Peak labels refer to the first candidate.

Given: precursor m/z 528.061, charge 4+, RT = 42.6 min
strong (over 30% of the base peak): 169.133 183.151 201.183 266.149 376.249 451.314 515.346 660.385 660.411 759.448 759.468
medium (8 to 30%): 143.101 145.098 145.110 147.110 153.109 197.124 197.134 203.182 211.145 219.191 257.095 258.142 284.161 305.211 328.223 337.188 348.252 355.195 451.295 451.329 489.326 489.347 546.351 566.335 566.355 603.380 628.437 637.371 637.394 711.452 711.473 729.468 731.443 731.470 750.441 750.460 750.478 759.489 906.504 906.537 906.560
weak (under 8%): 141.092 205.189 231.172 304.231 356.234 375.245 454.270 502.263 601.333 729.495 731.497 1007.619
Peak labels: 258.142 int VSA, 266.149 int PVS-H2O, 284.161 int PVS, 305.211 intact tag, 348.252 a1, 355.195 int PVSA, 376.249 b1, 451.314 y1, 454.270 int PVSAV, 489.326 b2, 546.351 b3, 566.335 y2, 603.380 b4, 637.371 y3, 660.411 b5, 731.470 a6, 750.460 y4, 759.468 b6, 906.537 b7, 1007.619 y7
ID: (+304.21)-ALGGGVFPVSAVLADK(+304.21)
Certainty: high
Modified residues: an iTRAQ 8-plex tag on the N-terminus and an iTRAQ 8-plex tag on K16
Molecular formula: C83[13C]14H161N23[15N]2O26
Monoisotopic mass: 2108.2455 Da
Bond coverage: 12 of 15
Measured neutral mass: 2108.215 Da
Order not fixed by the main ion series: P8-V9, S10-V12

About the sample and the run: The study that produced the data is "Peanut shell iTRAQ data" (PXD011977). Taxon: Arachis hypogaea. Conditions of this sample: run type: fraction series; material: shell; extract: high-pH reversed-phase peptide fraction; itraq channels: mixed treatment conditions. Enzyme used for proteolysis: trypsin. Acquisition was done on TripleTOF 5600.